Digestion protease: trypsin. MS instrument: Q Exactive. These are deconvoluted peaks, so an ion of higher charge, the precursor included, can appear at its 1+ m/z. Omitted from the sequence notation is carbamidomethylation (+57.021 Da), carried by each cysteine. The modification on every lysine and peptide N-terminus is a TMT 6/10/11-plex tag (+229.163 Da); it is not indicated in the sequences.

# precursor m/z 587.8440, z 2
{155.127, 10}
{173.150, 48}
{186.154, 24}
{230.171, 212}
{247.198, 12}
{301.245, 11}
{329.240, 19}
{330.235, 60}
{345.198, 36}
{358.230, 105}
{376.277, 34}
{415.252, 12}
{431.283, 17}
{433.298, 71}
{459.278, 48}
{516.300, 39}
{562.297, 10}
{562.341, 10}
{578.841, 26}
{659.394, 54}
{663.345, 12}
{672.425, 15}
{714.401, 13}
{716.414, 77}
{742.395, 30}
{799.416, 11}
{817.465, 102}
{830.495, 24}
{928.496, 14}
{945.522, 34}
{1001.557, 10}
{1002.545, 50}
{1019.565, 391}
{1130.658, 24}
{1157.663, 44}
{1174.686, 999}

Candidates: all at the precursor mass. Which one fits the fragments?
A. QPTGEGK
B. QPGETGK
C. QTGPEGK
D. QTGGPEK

(C)
For the b and y ions, the match counts are 7 for A, 6 for B, 11 for C and 8 for D.

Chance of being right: 99%
Interpreted peaks:
* 376.277 = y1
* 433.298 = y2
* 562.341 = y3
* 659.394 = y4
* 716.414 = y5
* 817.465 = y6
* 358.230 = b1
* 459.278 = b2
* 516.300 = b3
* 742.395 = b5
* 799.416 = b6
* 330.235 = a1
* 431.283 = a2
* 714.401 = a5
* 578.841 = precursor-H2O²⁺
* 1174.686 = precursor
* 230.171 = tag ion